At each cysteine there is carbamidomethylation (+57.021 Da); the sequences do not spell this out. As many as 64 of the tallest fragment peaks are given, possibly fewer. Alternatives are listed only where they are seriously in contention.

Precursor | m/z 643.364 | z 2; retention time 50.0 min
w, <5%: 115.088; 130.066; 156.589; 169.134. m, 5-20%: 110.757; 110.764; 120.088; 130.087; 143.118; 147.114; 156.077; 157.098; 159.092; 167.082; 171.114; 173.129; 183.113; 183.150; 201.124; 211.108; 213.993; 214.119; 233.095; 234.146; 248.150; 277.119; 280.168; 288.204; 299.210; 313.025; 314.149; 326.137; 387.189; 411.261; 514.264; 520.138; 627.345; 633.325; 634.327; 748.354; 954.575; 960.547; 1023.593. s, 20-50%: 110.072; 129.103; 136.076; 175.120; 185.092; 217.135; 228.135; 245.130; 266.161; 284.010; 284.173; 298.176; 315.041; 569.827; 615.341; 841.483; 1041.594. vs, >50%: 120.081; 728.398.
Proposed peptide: FPSLLTLTEHK (almost certain)
PTMs: none; Elemental formula: C60H96N14O17; Calculated mass: 1284.7078 Da; Explained intensity: 63%; Bonds covered: 9 of 10; Precursor neutral mass: 1284.713 Da; Order not shown by the fragments: T8-E9
Peak identities:
110.072  imm(H)
120.081  imm(F)
129.103  y1-H2O
130.087  y1-NH3
147.114  y1
157.098  int(PS-CO)
167.082  int(PS-H2O)
173.129  int(SL-CO)
183.113  int(SL-H2O)
185.092  int(PS)
201.124  int(SL)
217.135  a2
245.130  b2
266.161  y2-H2O
280.168  int(PSL-H2O)
284.173  y2
298.176  int(PSL)
314.149  b3-H2O
411.261  int(PSLL)
514.264  y4
569.827  y10^2
627.345  y5
728.398  y6
841.483  y7
954.575  y8
1023.593  y9-H2O
1041.594  y9

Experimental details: Sample species: Homo sapiens. The digesting enzyme was trypsin. The method of fragmentation was HCD.